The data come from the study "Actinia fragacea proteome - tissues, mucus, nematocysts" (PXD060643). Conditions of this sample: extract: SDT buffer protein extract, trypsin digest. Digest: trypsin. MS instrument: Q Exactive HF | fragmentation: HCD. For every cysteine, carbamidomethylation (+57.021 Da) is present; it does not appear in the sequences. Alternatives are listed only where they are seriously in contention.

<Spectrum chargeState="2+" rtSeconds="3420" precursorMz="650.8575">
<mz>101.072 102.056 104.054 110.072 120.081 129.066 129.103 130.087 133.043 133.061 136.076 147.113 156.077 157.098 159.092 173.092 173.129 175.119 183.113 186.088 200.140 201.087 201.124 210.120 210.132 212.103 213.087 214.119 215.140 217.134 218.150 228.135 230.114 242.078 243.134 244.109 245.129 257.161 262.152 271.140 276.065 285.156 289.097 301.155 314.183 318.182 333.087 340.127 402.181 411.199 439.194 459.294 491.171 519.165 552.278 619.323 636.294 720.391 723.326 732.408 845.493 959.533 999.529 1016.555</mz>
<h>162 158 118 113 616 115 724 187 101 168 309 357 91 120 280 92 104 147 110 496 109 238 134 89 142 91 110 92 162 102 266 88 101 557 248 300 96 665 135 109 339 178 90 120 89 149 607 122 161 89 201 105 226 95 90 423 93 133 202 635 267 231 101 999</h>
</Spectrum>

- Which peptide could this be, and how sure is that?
  AGGVGNLLCQLAK (confidence 99%)

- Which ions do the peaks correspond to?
  147.113 y1
218.150 y2
459.294 y4
619.323 y5
732.408 y6
845.493 y7
959.533 y8
1016.555 y9
129.066 b2
186.088 b3
285.156 b4
129.103 y1-H2O
130.087 y1-NH3
200.140 y2-H2O
201.124 y2-NH3
999.529 y9-NH3
439.194 b6-NH3
552.278 b7-NH3
101.072 a2
257.161 a4
214.119 GGV internal
271.140 VGN internal
402.181 LCQ internal
133.043 imm C(cam)